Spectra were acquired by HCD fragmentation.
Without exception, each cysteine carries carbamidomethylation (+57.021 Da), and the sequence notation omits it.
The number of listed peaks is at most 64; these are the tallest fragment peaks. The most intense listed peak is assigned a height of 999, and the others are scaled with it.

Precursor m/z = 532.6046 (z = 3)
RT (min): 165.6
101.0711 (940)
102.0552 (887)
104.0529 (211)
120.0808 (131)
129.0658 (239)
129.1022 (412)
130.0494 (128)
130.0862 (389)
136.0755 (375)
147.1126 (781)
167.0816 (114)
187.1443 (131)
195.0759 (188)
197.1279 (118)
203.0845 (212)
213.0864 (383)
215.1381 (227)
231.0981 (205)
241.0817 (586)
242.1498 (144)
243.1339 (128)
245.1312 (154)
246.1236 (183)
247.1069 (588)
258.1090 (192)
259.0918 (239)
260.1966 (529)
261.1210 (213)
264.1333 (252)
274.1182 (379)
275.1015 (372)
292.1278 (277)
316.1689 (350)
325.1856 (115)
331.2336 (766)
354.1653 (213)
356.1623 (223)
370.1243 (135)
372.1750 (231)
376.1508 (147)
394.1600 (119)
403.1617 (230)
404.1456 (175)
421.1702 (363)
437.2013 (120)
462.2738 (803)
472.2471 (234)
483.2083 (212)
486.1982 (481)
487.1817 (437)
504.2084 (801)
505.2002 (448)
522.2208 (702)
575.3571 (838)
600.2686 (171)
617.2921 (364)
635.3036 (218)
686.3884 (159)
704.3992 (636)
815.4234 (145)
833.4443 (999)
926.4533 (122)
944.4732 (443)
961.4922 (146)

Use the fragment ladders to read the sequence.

Neutral precursor mass: 1594.792 Da, from m/z 532.6046 at charge 3+.

Start at 19.018 (water plus a proton) and follow the y series from the C-terminus:
y1 147.1126: +128.0948 = K
y2 260.1966: +113.0840 = L/I
y3 331.2336: +71.0370 = A
y4 462.2738: +131.0402 = M
y5 575.3571: +113.0833 = L/I
y6 704.3992: +129.0421 = E
y7 833.4443: +129.0451 = E
y8 961.4922: +128.0479 = Q
Difference between MH+ and the last y ion: 634.31 = residues not identified by this step

Here is the b series, read from the N-terminus and starting from a proton (1.007):
b2 292.1278: +291.1205 = a mass that would fit Q + Y
b3 421.1702: +129.0424 = E
b4 522.2208: +101.0506 = T
b5 635.3036: +113.0828 = L/I

Partial sequence: {291.1205}ETLQEELMALK. Leu and Ile weigh the same, so both are written L.

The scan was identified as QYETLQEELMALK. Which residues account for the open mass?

Gap 291.1205 -> QY (291.122)
The peptide's calculated mass is 1594.791 Da.

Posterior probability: 99%
Annotated peaks: 833.4443 = y7, 101.0711 = a1, 102.0552 = E immonium, 575.3571 = y5, 462.2738 = y4, 504.2084 = b4-H2O, 147.1126 = y1, 331.2336 = y3, 522.2208 = b4, 704.3992 = y6, 241.0817 = internal-EE-H2O, 260.1966 = y2, 944.4732 = y8-NH3, 129.1022 = y1-H2O, 130.0862 = y1-NH3, 213.0864 = internal-ET-H2O, 274.1182 = b2-H2O, 136.0755 = Y immonium, 275.1015 = b2-NH3, 617.2921 = b5-H2O, 421.1702 = b3, 316.1689 = internal-LMA, 292.1278 = b2, 264.1333 = a2, 259.0918 = internal-EE, 472.2471 = y8-H2O 2+, 372.1750 = internal-EEL, 403.1617 = b3-H2O, 215.1381 = internal-TL, 635.3036 = b5, 354.1653 = internal-EEL-H2O, 203.0845 = internal-MA, 104.0529 = M immonium, 231.0981 = internal-ET, 258.1090 = internal-QE, 404.1456 = b3-NH3, 686.3884 = y6-H2O, 245.1312 = internal-LM, 376.1508 = internal-YET-H2O, 961.4922 = y8, 242.1498 = internal-LQ, 187.1443 = internal-TL-CO, 243.1339 = internal-EL, 394.1600 = internal-YET, 197.1279 = internal-TL-H2O